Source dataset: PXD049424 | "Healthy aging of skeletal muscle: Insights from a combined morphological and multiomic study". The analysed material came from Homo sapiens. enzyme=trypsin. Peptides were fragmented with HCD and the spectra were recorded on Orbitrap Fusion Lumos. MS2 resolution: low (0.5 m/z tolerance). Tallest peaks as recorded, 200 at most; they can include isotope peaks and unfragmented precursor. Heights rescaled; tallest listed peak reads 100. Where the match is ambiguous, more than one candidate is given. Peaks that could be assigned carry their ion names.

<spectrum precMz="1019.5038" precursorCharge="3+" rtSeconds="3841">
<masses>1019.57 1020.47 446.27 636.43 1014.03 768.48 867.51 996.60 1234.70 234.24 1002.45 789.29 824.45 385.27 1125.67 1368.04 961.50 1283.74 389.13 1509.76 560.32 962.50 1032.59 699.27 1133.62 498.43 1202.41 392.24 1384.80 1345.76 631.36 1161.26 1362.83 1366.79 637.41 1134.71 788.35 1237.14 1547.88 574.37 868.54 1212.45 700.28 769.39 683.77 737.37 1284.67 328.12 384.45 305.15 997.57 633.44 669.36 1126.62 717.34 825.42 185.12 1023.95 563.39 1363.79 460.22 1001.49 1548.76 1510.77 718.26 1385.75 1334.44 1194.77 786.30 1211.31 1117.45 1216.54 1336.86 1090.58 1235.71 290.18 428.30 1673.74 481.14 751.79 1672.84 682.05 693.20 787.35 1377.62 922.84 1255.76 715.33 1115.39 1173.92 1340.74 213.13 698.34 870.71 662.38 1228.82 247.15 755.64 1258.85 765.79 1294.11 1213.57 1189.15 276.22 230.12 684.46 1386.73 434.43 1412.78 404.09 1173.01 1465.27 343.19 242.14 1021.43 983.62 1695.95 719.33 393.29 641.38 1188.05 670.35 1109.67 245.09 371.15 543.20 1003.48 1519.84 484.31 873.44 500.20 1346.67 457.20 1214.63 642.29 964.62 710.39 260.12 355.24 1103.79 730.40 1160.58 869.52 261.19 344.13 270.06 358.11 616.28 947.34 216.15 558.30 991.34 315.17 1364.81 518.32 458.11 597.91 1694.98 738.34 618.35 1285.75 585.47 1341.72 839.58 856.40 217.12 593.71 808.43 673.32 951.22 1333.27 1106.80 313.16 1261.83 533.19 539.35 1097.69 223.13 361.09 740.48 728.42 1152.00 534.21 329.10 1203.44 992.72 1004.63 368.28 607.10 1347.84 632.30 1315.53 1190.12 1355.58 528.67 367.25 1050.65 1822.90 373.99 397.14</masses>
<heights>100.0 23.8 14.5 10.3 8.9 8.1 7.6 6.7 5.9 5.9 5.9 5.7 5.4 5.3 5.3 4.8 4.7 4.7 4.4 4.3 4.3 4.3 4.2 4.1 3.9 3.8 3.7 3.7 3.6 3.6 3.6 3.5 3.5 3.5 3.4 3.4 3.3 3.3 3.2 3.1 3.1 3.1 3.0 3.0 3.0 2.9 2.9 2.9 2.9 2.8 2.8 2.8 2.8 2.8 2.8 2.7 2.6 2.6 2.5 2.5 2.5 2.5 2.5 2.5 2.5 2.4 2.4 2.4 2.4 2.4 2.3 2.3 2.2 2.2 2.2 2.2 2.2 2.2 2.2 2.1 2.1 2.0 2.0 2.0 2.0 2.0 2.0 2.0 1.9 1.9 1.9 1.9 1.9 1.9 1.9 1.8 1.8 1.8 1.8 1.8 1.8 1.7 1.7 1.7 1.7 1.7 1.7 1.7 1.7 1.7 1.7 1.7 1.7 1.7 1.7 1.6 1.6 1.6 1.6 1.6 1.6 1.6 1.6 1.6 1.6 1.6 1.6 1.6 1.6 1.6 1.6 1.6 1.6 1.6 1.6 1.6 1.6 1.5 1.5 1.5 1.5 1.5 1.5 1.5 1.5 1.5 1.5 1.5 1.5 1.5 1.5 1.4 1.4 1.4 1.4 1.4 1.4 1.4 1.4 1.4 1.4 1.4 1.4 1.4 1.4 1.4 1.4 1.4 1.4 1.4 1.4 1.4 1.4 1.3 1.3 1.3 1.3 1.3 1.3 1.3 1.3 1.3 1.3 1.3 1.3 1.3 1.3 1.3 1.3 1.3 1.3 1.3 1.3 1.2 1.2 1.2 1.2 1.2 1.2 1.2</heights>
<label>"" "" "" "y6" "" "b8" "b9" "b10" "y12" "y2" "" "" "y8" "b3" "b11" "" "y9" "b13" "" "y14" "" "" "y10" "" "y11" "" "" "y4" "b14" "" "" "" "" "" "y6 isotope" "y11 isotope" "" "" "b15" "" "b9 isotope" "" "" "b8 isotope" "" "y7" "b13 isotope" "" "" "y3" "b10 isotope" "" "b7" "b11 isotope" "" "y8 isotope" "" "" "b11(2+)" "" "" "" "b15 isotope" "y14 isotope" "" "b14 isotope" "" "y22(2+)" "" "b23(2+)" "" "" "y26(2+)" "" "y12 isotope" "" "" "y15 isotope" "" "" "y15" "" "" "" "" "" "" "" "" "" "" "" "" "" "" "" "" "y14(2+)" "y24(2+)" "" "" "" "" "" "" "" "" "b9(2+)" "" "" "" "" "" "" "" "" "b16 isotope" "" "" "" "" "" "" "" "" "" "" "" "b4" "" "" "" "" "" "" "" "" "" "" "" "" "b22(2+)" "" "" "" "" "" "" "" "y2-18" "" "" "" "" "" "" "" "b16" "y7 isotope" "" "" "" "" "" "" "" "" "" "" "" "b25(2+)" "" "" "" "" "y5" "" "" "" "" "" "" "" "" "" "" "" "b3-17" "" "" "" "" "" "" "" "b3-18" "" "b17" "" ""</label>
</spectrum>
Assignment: RLDVGGAVVEESATYFQTTAHSTPFSASK
Conf.: firm
PTMs: none
Calculated mass: 3055.4887 Da
Precursor error: +0.3 ppm
Share of listed intensity explained: 28%
Bond coverage: 23 of 28
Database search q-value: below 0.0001
From protein: Muscular LMNA-interacting protein (MLIP, Q5VWP3)
Position in protein: 263-291
Order not shown by the fragments: R1-D3, G6-A7, S12-A13, S28-K29